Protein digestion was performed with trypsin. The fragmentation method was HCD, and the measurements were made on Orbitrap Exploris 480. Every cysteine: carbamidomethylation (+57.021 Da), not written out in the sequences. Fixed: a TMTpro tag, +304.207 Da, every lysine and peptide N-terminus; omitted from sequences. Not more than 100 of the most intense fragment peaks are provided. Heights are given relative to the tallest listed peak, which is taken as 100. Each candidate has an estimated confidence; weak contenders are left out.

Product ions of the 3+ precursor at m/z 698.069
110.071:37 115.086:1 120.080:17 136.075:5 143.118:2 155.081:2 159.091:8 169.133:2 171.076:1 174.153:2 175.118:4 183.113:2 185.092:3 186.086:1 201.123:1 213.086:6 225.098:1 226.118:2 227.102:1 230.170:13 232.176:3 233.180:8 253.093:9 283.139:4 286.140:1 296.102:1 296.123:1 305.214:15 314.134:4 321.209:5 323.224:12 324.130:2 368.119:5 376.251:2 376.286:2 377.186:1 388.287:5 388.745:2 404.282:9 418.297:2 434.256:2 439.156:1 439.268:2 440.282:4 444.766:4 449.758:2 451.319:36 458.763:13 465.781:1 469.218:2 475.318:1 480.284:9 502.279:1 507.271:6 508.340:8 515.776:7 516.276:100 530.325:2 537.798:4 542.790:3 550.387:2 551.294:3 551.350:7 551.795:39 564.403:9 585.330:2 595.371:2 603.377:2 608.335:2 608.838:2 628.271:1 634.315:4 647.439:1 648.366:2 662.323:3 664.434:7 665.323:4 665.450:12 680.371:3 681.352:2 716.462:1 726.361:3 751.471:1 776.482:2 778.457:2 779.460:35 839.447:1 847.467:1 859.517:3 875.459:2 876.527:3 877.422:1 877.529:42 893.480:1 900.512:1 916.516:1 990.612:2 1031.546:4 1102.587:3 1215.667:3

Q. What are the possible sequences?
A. VFLDHN[Deamidated]ALPDTLK, confident

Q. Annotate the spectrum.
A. b6^2+ at 516.276; y5 at 877.529; b7^2+ at 551.795; Imm-H at 110.071; y1 at 451.319; b4 at 779.460; Imm-F at 120.080; intact tag at 305.214; b5^2+ at 458.763; y3 at 665.450; y2 at 564.403; b1 at 404.282; int. DH at 253.093; b2 at 551.350; b3 at 664.434; b6-18^2+ at 507.271; int. PD at 213.086; int. DHN[Deamidated] at 368.119; b6 at 1031.546; int. PDT at 314.134; b7 at 1102.587; b8 at 1215.667; b7-18^2+ at 542.790; y5-18 at 859.517; int. PD-28 at 185.092; y6 at 990.612; y5^2+ at 439.268; int. HN[Deamidated]A at 324.130; a1 at 376.286; b8^2+ iso1 at 608.838; b8^2+ at 608.335; y9-18^2+ at 648.366; b5-18^2+ at 449.758; int. DH-28 at 225.098; int. PDT-18 at 296.123; b5 at 916.516; int. DHN[Deamidated]A at 439.156; y3-18 at 647.439

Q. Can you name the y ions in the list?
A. y1, y2, y3, y5 and y6.

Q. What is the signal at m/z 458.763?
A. The signal at m/z 458.763 is annotated b5^2+: the first 5 residues (VFLDH), charge 2+.

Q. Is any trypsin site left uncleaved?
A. No.

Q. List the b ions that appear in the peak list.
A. b1, b2, b3, b4, b5, b6, b7 and b8.